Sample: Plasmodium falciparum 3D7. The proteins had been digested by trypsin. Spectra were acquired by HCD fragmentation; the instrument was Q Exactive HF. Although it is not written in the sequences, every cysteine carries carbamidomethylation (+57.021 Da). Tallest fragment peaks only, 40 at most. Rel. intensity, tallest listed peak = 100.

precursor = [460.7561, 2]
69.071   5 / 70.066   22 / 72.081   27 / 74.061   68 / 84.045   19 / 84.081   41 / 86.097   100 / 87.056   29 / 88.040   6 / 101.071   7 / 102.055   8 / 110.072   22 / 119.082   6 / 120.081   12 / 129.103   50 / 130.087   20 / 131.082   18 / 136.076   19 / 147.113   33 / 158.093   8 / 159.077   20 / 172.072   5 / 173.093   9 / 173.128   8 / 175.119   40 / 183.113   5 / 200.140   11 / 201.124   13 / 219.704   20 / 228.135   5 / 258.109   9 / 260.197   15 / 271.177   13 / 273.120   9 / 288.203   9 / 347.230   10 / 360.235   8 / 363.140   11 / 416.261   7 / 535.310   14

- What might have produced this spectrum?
  TGNISTSLK
Chance of being right: 99%

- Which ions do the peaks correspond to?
  a1 at 74.061 | immonium K-NH3 at 84.081 | immonium L/I at 86.097 | immonium N at 87.056 | y1-H2O at 129.103 | y1-NH3 at 130.087 | a2 at 131.082 | y1 at 147.113 | b2 at 159.077 | internal GN at 172.072 | internal IS-CO at 173.128 | internal IS-H2O at 183.113 | internal NI-CO at 200.140 | internal IS at 201.124 | internal NI at 228.135 | y2 at 260.197 | b3 at 273.120 | y3 at 347.230 | y5 at 535.310

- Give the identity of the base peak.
  m/z 86.097 represents immonium L/I, namely the immonium ion of leucine or isoleucine.

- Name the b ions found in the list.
  b2 and b3.

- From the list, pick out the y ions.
  y1, y2, y3 and y5.